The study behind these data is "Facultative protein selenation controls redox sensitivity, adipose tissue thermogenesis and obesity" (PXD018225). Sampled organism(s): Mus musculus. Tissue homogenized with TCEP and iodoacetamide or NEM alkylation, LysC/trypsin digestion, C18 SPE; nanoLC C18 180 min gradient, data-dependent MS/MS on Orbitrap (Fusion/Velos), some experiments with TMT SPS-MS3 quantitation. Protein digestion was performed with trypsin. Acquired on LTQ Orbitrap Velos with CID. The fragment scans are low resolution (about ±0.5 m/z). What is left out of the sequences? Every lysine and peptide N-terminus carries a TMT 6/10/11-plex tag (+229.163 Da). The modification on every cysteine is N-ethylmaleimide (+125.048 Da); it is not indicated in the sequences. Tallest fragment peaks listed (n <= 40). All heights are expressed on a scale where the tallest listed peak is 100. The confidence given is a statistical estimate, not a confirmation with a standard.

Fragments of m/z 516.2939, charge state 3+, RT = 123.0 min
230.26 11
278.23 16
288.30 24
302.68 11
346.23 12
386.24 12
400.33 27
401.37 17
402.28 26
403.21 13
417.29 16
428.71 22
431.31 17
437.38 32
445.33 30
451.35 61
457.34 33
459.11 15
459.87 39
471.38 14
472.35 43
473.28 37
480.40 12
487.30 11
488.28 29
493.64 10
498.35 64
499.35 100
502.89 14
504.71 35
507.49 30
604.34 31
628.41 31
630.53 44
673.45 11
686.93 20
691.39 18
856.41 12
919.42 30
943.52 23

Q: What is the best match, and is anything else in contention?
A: NLFSCINLLR
Probability correct: 0.99

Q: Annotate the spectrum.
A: 288.30 (y2); 346.23 (b4++); 428.71 (y6++); 451.35 (b5-H2O++); 457.34 (b2); 472.35 (y7++); 498.35 (y4-NH3); 604.34 (b3); 628.41 (y5); 630.53 (b8++); 673.45 (b4-H2O); 686.93 (b9++); 691.39 (b4); 856.41 (y6); 919.42 (b5); 943.52 (y7)

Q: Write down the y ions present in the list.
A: y2, y5, y6 and y7.

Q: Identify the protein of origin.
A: Striatin-interacting protein 1 (Strip1, Q8C079), residues 664 to 673; it is shared, with other genes numbering 1.

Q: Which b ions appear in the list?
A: b2, b3, b4, b5, b8 and b9.